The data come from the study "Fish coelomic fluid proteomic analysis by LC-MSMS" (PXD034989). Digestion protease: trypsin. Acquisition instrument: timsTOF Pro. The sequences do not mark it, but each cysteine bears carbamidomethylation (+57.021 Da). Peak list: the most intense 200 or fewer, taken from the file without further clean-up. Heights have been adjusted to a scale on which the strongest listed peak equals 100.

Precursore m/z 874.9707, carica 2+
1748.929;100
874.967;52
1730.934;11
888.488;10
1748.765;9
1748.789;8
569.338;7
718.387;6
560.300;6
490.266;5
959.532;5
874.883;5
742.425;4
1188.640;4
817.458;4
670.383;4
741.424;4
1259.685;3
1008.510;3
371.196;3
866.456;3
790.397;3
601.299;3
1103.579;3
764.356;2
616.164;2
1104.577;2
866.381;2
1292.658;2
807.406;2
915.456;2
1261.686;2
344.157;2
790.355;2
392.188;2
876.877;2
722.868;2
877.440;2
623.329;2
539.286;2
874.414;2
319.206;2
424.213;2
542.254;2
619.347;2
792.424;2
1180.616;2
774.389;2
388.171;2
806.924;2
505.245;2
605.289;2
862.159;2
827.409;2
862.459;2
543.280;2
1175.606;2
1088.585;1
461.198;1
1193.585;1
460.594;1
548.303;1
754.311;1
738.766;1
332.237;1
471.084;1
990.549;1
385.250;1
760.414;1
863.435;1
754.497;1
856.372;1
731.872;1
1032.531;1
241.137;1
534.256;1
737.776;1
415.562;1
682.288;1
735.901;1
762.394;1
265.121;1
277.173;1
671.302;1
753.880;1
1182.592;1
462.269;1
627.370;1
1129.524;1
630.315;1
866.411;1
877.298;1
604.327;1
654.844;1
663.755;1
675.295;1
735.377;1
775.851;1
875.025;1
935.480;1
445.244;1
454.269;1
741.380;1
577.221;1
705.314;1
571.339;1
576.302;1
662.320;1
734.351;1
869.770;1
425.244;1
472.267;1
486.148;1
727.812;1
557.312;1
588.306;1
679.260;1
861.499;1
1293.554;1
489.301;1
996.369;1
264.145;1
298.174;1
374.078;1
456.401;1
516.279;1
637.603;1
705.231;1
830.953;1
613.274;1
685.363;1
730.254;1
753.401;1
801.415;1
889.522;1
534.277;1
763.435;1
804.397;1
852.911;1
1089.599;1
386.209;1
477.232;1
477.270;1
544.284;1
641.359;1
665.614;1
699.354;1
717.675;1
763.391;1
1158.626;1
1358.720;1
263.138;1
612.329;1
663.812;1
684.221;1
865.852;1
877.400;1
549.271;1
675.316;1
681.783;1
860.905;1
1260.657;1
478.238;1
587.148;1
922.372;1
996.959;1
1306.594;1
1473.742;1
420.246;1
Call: FKDVATQAFATPSPIR
Conf.: 0.99
Modifications: none | Calculated monoisotopic mass: 1747.9257 Da | Error: +0.6 ppm | Explained intensity: 48% | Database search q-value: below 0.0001 | Residues the ladder does not order: F1-K2, T6-Q7, P12-S13, P14-R16
Assignments: y3 at 385.250, y4-H2O at 454.269, a4 at 462.269, b4 at 490.266, y5 at 569.338, b12-H2O++ at 630.315, y6 at 670.383, b14-NH3++ at 722.868, y7 at 741.424, b7 at 790.397, y15-H2O++ at 792.424, p-NH3++ at 866.456, p++ at 874.967, y8 at 888.488, y9 at 959.532, b9 at 1008.510, b11 at 1180.616, y11 at 1188.640, y12 at 1259.685, y13 at 1358.720, y14 at 1473.742, p at 1748.929